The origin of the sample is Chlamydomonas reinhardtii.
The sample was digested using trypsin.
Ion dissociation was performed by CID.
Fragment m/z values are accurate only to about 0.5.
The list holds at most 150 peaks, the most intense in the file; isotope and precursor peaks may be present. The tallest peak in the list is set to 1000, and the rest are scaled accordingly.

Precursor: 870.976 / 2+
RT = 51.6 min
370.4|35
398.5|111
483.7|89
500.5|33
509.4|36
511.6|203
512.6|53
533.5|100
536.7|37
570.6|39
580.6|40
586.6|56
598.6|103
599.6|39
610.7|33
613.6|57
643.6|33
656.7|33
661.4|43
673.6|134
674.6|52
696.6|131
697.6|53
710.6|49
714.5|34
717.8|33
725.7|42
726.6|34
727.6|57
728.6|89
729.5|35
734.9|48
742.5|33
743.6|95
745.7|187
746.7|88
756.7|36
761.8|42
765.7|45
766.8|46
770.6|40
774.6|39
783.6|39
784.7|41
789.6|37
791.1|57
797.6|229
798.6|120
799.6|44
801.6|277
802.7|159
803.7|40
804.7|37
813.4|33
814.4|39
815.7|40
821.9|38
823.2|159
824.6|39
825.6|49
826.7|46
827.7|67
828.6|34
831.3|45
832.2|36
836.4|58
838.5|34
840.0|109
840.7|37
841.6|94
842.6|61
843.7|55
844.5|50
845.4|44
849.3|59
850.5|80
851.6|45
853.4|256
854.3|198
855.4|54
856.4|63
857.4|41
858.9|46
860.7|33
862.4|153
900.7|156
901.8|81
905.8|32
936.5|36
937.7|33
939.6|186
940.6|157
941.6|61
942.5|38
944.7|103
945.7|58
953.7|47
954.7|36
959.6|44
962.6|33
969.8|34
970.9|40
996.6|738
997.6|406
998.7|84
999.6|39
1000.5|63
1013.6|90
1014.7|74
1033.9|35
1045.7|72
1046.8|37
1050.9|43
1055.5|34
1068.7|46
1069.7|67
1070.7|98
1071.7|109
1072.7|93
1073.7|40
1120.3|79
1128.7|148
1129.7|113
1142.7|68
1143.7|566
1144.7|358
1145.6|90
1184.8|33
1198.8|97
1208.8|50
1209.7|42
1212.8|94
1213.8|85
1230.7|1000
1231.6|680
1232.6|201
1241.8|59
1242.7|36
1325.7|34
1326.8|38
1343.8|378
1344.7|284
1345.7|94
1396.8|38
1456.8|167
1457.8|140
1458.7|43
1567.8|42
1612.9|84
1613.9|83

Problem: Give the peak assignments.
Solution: 533.5 [y5], 696.6 [y6], 797.6 [y7], 939.6 [y9], 996.6 [y10], 1143.7 [y11], 1230.7 [y12], 1343.8 [y13], 1456.8 [y14], 1612.9 [y16], 398.5 [b4], 511.6 [b5], 598.6 [b6], 745.7 [b7], 944.7 [b10], 1045.7 [b11], 1208.8 [b12], 1396.8 [b14], 850.5 [y8-H2O], 1326.8 [y13-NH3], 580.6 [b6-H2O], 727.6 [b7-H2O], 728.6 [b7-NH3], 784.7 [b8-H2O], 370.4 [a4], 570.6 [a6], 862.4 [p-H2O++], 512.6 [b5 isotope], 599.6 [b6 isotope], 697.6 [y6 isotope], 729.5 [b7-NH3 isotope], 746.7 [b7 isotope], 798.6 [y7 isotope], 945.7 [b10 isotope], 997.6 [y10 isotope], 1046.8 [b11 isotope], 1144.7 [y11 isotope], 1209.7 [b12 isotope], 1231.6 [y12 isotope], 1344.7 [y13 isotope], 1457.8 [y14 isotope], 1613.9 [y16 isotope]

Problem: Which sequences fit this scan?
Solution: KGVLLSFGAATYGMLGR
Probability correct: 99%
Other candidates: none

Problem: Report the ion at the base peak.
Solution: Assignment for m/z 1230.7: y12, i.e. the last 12 residues (SFGAATYGMLGR), charge 1+.

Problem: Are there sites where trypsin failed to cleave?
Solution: Missed after K1; count 1.

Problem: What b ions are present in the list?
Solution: b4, b5, b6, b7, b10, b11, b12 and b14.